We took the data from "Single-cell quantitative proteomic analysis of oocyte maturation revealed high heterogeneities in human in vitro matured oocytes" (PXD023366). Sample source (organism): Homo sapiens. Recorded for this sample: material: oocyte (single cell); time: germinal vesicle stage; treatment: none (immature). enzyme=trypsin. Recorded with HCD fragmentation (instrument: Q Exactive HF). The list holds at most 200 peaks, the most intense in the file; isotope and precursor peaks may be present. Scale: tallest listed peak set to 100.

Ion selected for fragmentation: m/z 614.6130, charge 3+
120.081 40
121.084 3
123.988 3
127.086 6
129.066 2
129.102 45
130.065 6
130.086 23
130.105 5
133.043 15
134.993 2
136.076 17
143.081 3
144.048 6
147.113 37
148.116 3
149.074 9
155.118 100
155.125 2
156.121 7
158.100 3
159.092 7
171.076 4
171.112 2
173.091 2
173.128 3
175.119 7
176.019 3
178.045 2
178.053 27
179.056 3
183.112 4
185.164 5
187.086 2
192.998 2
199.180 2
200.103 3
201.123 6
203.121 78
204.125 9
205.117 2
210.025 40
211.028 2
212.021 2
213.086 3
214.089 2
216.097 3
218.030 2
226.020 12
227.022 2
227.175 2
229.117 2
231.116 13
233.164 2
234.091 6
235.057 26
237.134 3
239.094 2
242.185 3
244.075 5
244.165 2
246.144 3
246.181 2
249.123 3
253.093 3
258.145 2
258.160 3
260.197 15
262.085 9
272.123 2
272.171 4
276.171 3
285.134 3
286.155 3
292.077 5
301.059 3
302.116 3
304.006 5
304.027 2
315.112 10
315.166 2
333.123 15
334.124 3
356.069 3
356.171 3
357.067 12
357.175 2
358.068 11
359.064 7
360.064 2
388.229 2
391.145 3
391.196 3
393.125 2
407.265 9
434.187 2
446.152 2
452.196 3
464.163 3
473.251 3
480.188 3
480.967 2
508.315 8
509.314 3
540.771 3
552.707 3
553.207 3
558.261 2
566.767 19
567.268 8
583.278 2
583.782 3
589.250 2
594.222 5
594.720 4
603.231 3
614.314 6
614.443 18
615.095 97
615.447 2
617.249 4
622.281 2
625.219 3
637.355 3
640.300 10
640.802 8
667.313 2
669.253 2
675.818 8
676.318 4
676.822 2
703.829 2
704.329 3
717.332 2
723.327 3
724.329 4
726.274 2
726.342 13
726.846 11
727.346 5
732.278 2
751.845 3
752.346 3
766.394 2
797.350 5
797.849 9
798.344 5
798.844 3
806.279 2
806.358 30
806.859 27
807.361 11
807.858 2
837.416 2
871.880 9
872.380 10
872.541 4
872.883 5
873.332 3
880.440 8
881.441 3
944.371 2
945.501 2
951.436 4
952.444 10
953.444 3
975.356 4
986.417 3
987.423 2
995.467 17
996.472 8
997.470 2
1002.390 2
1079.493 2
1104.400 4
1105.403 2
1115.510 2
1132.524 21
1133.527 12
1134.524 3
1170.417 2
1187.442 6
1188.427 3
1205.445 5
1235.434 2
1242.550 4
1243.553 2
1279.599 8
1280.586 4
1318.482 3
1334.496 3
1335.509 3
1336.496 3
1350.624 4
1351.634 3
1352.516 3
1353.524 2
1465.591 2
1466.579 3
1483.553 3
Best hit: VMC(+57.02)TAFHDNEETFLK
Conf.: 0.99
PTMs: carbamidomethylation on C3 | Elemental formula: C80H120N20O26S2 | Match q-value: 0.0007 | Protein match: Albumin (ALB, P02768) | Taxon: Homo sapiens | Observed mass: 1840.817 Da | Order not shown by the fragments: none
Fragment ions:
203.121 → a2
129.102 → y1-H2O
120.081 → imm F
147.113 → y1
806.358 → y13^2+
806.859 → y13^2+ isotope
130.086 → y1-NH3
1132.524 → y9
566.767 → y9^2+
995.467 → y8
260.197 → y2
133.043 → imm C(cam)
333.123 → internal C(+57.02)TA
726.342 → y12^2+
231.116 → b2
1133.527 → y9 isotope
807.361 → y13^2+ 2nd isotope
726.846 → y12^2+ isotope
315.112 → internal C(+57.02)TA-H2O
872.380 → y14^2+ isotope
640.300 → y10^2+
262.085 → internal C(+57.02)T
204.125 → a2 isotope
797.849 → y13-NH3^2+
407.265 → y3
871.880 → y14^2+
567.268 → y9^2+ isotope
1279.599 → y10
640.802 → y10^2+ isotope
996.472 → y8 isotope
675.818 → y11^2+
880.440 → y7
508.315 → y4
234.091 → internal C(+57.02)T-CO
727.346 → y12^2+ 2nd isotope
130.105 → y1-H2O isotope
872.883 → y14^2+ 2nd isotope
797.350 → y13-H2O^2+
292.077 → internal MC(+57.02)
244.075 → internal C(+57.02)T-H2O
798.344 → y13-NH3^2+ isotope
1350.624 → y11
676.318 → y11^2+ isotope
121.084 → imm F isotope
285.134 → internal FH
637.355 → y5
249.123 → internal TF
881.441 → y7 isotope
391.145 → b3
246.144 → y4-NH3^2+
1134.524 → y9 2nd isotope
334.124 → internal C(+57.02)TA isotope
798.844 → y13-NH3^2+ 2nd isotope
253.093 → internal HD
464.163 → internal MC(+57.02)TA
148.116 → y1 isotope
1351.634 → y11 isotope
509.314 → y4 isotope
480.188 → internal C(+57.02)TAF
356.171 → internal AFH
242.185 → y2-H2O
173.091 → internal TA
807.858 → y13^2+ 3rd isotope
997.470 → y8 2nd isotope
944.371 → b8-H2O
717.332 → y12-H2O^2+
393.125 → internal MC(+57.02)T
676.822 → y11^2+ 2nd isotope
766.394 → y6